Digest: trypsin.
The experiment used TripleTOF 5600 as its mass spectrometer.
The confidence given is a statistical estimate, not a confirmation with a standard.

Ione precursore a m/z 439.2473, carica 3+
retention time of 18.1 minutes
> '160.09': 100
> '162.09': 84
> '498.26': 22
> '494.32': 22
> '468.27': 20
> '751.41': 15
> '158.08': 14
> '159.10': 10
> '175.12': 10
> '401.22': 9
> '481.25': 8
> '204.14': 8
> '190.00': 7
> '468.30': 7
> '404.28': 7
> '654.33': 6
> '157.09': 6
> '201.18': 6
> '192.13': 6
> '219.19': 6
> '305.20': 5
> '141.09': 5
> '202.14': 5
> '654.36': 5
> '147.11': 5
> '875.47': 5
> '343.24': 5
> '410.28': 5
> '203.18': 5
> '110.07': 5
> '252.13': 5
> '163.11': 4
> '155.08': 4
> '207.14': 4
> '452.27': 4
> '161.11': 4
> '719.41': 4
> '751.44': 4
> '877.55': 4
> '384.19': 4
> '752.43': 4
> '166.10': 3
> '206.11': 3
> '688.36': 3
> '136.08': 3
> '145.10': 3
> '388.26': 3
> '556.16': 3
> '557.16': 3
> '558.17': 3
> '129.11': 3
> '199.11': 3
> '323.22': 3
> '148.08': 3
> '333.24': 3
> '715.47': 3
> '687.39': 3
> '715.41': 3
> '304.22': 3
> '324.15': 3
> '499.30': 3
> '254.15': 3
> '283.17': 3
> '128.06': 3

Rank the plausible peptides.
[iTRAQ8plex]-YPPGVPPER
Assignment confidence: very high

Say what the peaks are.
- 136.08: imm. Y
- 175.12: y1+
- 384.19: y3-NH3+
- 401.22: y3+
- 468.27: b1+
- 481.25: y4-NH3+
- 498.26: y4+
- 654.36: y6+
- 719.41: b4+
- 751.41: y7+

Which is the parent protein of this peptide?
Prostaglandin G/H synthase 1 (Ptgs1, P22437), residues 277 to 285.